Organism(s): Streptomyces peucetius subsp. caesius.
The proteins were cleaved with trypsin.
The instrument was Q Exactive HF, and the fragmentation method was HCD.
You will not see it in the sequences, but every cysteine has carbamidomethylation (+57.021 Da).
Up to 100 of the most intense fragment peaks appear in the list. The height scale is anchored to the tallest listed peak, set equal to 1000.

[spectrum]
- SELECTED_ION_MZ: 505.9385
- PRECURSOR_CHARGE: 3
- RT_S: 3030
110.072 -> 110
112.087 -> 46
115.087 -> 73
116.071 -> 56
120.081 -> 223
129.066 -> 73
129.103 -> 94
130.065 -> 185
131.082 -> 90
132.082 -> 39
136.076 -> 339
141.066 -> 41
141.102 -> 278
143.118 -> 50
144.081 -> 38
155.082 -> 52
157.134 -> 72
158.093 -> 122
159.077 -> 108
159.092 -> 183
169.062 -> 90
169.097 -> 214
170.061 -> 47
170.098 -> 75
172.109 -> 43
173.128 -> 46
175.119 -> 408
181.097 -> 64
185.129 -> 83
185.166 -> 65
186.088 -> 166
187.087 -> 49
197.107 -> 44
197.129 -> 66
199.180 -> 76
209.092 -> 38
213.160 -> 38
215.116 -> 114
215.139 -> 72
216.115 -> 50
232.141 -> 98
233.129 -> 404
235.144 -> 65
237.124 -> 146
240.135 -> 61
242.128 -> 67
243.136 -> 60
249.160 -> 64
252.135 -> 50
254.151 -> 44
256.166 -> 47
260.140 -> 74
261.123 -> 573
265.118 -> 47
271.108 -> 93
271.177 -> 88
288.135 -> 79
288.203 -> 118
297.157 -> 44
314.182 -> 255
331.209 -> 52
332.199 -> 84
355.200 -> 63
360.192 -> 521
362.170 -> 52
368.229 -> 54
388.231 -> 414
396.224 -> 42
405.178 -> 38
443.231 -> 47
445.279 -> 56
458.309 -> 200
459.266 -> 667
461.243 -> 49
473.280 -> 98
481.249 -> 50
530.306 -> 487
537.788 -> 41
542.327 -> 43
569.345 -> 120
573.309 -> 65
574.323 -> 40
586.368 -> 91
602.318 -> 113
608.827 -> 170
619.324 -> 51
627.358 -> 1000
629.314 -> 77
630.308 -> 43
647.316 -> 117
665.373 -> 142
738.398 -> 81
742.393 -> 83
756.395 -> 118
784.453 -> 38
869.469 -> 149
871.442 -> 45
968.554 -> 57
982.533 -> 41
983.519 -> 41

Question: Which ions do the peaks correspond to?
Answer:
ion	m/z
y1	175.119
y2	232.141
y3	331.209
y4	388.231
y5	459.266
y6	530.306
y7	627.358
y7²⁺	314.182
y8	756.395
y10	968.554
b2	288.135
b5	647.316
y1-NH3	158.093
y2-NH3	215.116
y8-H2O	738.398
b5-H2O	629.314
b6-H2O	742.393
b7-H2O	871.442
a2	260.140
a5	619.324
internal-AG	129.066
internal-PA-CO	141.102
internal-PA	169.097
internal-VI-CO	185.166
internal-VI	213.160
internal-IE-CO	215.139
internal-PY-CO	233.129
internal-PAA	240.135
internal-IE	243.136
internal-PY	261.123
internal-PAAG	297.157
internal-PYV	360.192
internal-TPY	362.170
internal-PAAGV	396.224
internal-TPYV	461.243
internal-PYVI	473.280
internal-PYVIE	602.318
Imm-R-NH3	112.087
Imm-Y	136.076
Imm-W	159.092

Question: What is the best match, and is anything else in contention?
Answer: WTPYVIEPAAGVGR
Assignment confidence: firm, 99%
Lower-ranked matches: none found